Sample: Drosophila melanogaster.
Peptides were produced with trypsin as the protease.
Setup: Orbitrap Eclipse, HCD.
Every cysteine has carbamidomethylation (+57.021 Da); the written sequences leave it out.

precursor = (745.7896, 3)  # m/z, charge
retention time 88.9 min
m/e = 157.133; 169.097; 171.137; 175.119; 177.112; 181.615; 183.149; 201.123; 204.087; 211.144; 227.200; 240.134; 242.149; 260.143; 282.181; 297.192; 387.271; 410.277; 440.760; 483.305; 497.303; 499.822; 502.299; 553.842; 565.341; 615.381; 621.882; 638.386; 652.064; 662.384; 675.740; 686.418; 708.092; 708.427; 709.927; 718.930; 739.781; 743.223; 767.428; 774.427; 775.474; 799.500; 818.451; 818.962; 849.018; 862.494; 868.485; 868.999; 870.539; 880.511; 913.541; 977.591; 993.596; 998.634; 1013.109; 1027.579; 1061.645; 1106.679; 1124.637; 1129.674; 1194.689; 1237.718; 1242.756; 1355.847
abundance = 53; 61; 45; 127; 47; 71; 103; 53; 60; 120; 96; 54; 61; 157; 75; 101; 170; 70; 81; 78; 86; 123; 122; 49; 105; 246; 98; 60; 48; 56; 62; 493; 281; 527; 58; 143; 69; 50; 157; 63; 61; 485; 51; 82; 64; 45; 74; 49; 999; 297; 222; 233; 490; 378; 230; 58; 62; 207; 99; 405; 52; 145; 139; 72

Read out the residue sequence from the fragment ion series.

Given a precursor m/z of 745.7896 and a charge of 3+, the neutral mass equals 2234.347 Da.

Stepping through the y ions from the C-terminus, beginning from water plus a proton (19.018):
y1 175.119: +156.101 = R
y3 387.271: +212.152 = a gap that could be L/I + V
y4 502.299: +115.028 = D
y5 615.381: +113.082 = L/I
y6 686.418: +71.037 = A
y7 799.500: +113.082 = L/I
y8 870.539: +71.039 = A
y9 998.634: +128.095 = K
y10 1129.674: +131.040 = M
y11 1242.756: +113.082 = L/I
y12 1355.847: +113.091 = L/I
Last y ion to whole peptide (MH+): 879.51 = an unassigned stretch

b series, read from the N-terminus, beginning at a proton (1.007):
b2 211.144: +210.137 = a gap that could be L/I + P
b3 282.181: +71.037 = A
b4 410.277: +128.096 = K
b6 638.386: +228.109 = a gap that could be D + L/I, or E + V, or M + P
b7 767.428: +129.042 = E
b8 880.511: +113.083 = L/I
b9 993.596: +113.085 = L/I
b10 1106.679: +113.083 = L/I
b11 1237.718: +131.039 = M

From these steps alone: [gap 210.137]AK[gap 228.109]ELLLMKALALD[gap 212.152]R. Mass does not tell L from I, so L stands for either.

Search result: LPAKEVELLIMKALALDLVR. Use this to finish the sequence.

210.137 Da is LP, whose residues add up to 210.137.
228.109 Da is EV, whose residues add up to 228.111.
212.152 Da is LV, whose residues add up to 212.152.
Peptide mass: 2234.344 Da (calculated).

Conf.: 99%
Identified fragments:
169.097: int. PA
175.119: y1
183.149: a2
211.144: b2
260.143: int. MK
282.181: b3
297.192: int. PAK
387.271: y3
410.277: b4
440.760: b8^2+
497.303: b9^2+
499.822: y9^2+
502.299: y4
553.842: b10^2+
565.341: y10^2+
615.381: y5
621.882: y11^2+
638.386: b6
652.064: y17^3+
675.740: y18^3+
686.418: y6
708.092: y19^3+
708.427: y19^3+ 13C
709.927: b13-18^2+
718.930: b13^2+
739.781: precursor-18^3+
767.428: b7
775.474: b14^2+
799.500: y7
849.018: y15^2+
862.494: b8-18
870.539: y8
880.511: b8
913.541: y16^2+
977.591: y17^2+
993.596: b9
998.634: y9
1013.109: y18^2+
1061.645: y19^2+
1106.679: b10
1129.674: y10
1237.718: b11
1242.756: y11
1355.847: y12